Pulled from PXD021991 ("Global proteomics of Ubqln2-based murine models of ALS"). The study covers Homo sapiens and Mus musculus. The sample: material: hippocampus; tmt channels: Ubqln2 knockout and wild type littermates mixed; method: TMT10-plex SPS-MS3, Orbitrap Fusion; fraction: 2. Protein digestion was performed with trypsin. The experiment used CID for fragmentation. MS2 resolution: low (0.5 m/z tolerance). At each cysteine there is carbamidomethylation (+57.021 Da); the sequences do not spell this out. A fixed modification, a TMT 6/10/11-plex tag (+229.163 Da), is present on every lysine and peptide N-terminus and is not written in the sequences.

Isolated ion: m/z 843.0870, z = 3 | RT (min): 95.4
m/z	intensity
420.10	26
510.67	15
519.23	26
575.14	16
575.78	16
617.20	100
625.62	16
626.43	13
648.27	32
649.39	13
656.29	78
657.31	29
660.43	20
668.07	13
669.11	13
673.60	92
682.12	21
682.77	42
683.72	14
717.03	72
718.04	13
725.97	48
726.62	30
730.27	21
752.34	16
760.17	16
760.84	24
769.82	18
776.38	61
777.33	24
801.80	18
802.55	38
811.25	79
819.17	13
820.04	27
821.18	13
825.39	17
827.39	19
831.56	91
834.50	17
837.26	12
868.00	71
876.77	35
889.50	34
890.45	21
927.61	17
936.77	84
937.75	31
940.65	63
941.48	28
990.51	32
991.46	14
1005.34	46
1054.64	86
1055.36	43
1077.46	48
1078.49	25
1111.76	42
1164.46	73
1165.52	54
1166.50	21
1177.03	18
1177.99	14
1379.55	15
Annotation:
| m/z | ion |
|---|---|
| 420.10 | y3 |
| 648.27 | y5 |
| 776.38 | y6 |
| 889.50 | y7 |
| 990.51 | y8 |
| 1077.46 | y9 |
| 1164.46 | y10 |
| 936.77 | y17 2+ |
| 656.29 | b3 |
| 510.67 | b7 2+ |
| 682.77 | b10 2+ |
| 725.97 | b11 2+ |
| 769.82 | b12 2+ |
| 820.04 | b13 2+ |
| 876.77 | b14 2+ |
| 940.65 | b15 2+ |
| 1054.64 | b17 2+ |
| 1111.76 | b18 2+ |
| 1177.03 | b19 2+ |
| 927.61 | y17-H2O 2+ |
| 717.03 | b11-H2O 2+ |
| 519.23 | y4 or b2 |
| 1005.34 | y18 2+ or b16 2+ |
| 837.26 | prec-H2O 3+ |
| 649.39 | y5 isotope |
| 657.31 | b3 isotope |
| 777.33 | y6 isotope |
| 890.45 | y7 isotope |
| 991.46 | y8 isotope |
| 1078.49 | y9 isotope |
| 1165.52 | y10 isotope |
Potential peptides:
* ECHPPVAETLSSTLQEVNMR | 99%
Theoretical neutral mass: 2526.2409 Da
Backbone bonds with an ion: 11 of 19
From protein: Nesprin-1 (Syne1, Q6ZWR6)
Species: Mus musculus
Order not shown by the fragments: E1-H3, P4-A7, E8-L10, E16-V17